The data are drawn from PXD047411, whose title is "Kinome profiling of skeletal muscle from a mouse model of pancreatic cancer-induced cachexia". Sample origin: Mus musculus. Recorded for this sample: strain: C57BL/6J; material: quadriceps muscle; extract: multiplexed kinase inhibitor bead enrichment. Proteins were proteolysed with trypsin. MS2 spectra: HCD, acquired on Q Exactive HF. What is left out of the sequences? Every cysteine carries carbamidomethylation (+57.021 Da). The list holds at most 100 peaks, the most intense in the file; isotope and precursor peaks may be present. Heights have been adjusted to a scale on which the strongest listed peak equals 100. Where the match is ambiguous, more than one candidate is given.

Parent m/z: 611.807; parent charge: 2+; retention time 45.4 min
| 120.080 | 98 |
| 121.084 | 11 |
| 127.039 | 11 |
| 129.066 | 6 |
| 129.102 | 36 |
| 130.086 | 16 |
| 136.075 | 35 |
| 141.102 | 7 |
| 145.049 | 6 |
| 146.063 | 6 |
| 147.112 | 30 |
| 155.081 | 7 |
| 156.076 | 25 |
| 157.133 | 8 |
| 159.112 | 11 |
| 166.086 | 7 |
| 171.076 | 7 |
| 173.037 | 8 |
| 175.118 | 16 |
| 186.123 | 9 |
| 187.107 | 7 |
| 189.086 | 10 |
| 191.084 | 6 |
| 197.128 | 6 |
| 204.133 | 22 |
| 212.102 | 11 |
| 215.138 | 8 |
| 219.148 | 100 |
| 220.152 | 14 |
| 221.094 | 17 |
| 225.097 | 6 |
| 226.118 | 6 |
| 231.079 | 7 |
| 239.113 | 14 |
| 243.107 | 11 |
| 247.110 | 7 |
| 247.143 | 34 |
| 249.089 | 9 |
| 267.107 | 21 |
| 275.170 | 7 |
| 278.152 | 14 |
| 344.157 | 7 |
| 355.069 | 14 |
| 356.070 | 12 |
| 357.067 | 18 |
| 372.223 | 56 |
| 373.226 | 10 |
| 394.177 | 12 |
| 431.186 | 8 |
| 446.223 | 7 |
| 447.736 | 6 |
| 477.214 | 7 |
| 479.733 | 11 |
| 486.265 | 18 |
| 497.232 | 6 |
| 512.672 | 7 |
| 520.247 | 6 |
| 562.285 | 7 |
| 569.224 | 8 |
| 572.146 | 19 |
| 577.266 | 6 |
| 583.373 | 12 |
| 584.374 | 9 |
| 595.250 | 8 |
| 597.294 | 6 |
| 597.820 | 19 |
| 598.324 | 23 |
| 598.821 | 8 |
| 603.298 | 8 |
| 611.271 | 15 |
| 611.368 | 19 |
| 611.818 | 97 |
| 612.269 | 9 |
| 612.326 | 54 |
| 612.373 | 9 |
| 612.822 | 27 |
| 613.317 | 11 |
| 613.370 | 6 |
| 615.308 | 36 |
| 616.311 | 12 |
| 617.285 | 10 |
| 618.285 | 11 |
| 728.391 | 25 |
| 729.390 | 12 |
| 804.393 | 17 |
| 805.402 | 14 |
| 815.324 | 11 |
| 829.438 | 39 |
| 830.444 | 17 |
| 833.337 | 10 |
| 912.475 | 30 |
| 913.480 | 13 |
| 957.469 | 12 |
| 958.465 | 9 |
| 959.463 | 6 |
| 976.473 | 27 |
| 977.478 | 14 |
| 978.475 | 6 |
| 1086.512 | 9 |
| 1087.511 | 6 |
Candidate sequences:
- FVM[Oxidation]TIENPAGK (confidence 0.99)
Calculated monoisotopic mass: 1221.6064 Da; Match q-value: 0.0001; Order taken from the database: F1-V2
Assigned peaks: 219.148 [a2]; 120.080 [Imm-F]; 372.223 [y4]; 829.438 [y8]; 129.102 [y1-H2O]; 615.308 [y6]; 247.143 [b2]; 912.475 [y9-CH4SO]; 147.112 [y1]; 976.473 [y9]; 728.391 [y7]; 204.133 [y2]; 486.265 [y5]; 830.444 [y8 iso1]; 221.094 [internal M[Oxidation]T-CO]; 130.086 [y1-NH3]; 977.478 [y9 iso1]; 220.152 [a2 iso1]; 913.480 [y9-CH4SO iso1]; 616.311 [y6 iso1]; 394.177 [b3]; 729.390 [y7 iso1]; 212.102 [internal NP]; 479.733 [y9-H2O++]; 121.084 [Imm-F iso1]; 373.226 [y4 iso1]; 249.089 [internal M[Oxidation]T]; 186.123 [y2-H2O]; 603.298 [precursor-NH3++]; 215.138 [internal TI]; 247.110 [internal VM[Oxidation]]; 275.170 [y3]; 477.214 [b4-H2O]; 231.079 [internal M[Oxidation]T-H2O]; 187.107 [y2-NH3]; 197.128 [internal TI-H2O]; 597.294 [y6-H2O]; 978.475 [y9 iso2]; 129.066 [internal AG]; 226.118 [internal PAG]